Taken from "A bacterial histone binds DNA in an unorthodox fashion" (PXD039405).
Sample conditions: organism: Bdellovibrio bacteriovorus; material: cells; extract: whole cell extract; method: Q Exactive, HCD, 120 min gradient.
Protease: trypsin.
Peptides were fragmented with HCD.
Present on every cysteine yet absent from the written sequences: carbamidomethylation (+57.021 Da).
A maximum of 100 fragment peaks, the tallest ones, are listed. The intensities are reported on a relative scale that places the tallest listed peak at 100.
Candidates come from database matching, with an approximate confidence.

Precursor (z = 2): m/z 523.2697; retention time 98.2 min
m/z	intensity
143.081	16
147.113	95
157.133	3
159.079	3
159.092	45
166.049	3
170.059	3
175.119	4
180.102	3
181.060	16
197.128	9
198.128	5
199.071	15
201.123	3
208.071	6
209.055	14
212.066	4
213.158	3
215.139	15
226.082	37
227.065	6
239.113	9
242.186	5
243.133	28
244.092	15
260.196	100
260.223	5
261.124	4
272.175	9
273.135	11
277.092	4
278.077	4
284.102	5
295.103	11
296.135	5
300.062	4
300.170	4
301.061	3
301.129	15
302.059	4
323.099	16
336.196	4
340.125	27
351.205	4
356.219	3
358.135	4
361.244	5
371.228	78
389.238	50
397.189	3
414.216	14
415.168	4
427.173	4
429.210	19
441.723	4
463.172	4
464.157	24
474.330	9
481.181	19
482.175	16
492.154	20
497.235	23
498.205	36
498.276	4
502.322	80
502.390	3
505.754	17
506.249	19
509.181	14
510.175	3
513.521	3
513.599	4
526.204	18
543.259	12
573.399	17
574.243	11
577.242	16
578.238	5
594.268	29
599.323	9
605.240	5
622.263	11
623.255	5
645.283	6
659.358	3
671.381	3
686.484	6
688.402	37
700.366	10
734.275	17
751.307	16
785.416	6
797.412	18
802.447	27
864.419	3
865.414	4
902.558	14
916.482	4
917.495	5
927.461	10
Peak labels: y1 +K (147.113), y2 +I (260.196), y3 +E (389.238), y4 +L (502.322), y5 +W (688.402), y6 +N (802.447), y7 +N (916.482), b2 +EN (244.092), b3 +N (358.135), y2-H2O (242.186), y3-H2O (371.228), y5-NH3 (671.381), y6-NH3 (785.416), b2-H2O (226.082), b2-NH3 (227.065), b3-H2O (340.125), b4-H2O (526.204), internal-LE-CO (215.139), internal-LE (243.133), internal-WL-CO (272.175), internal-NW-CO (273.135), internal-WL (300.170), internal-NW (301.129), internal-LEI (356.219), internal-NWL (414.216), internal-WLE (429.210), internal-NWLE (543.259), Imm-W (159.092)
Best candidate: ENNWLEIK
Estimated confidence: 99%
Competing matches: none found
Modified residues: none; Calculated monoisotopic mass: 1044.5240 Da; Cleavages seen: 7 of 7